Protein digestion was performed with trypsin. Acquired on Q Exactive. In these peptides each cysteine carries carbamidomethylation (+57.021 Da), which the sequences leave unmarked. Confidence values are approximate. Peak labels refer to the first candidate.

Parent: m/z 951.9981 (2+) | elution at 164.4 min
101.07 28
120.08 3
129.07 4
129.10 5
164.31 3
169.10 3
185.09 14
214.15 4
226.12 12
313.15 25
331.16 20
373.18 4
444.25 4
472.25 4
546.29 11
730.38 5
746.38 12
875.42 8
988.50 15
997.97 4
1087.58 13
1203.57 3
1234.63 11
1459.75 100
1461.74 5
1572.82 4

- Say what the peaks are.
  y5: 546.29
y7 +AE: 746.38
y8 +E: 875.42
y9 +L: 988.50
y10 +V: 1087.58
y11 +F: 1234.63
y13 +PQ: 1459.75
y13++: 730.38
y14 +I: 1572.82
b3 +TTQ: 331.16
b4 +I: 444.25
y4-NH3: 472.25
b2-H2O: 185.09
b3-H2O: 313.15
internal PQ: 226.12
internal PQF: 373.18
imm Q: 101.07
imm F: 120.08

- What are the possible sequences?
  1) TTQIPQFVLEAEGLSNR, 0.99

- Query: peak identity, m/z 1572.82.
  The peak at m/z 1572.82 comes from y14, that is, the last 14 residues (IPQFVLEAEGLSNR), charge 1+.

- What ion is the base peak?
  The ion y13 gives the peak at m/z 1459.75; it corresponds to the last 13 residues (PQFVLEAEGLSNR), charge 1+.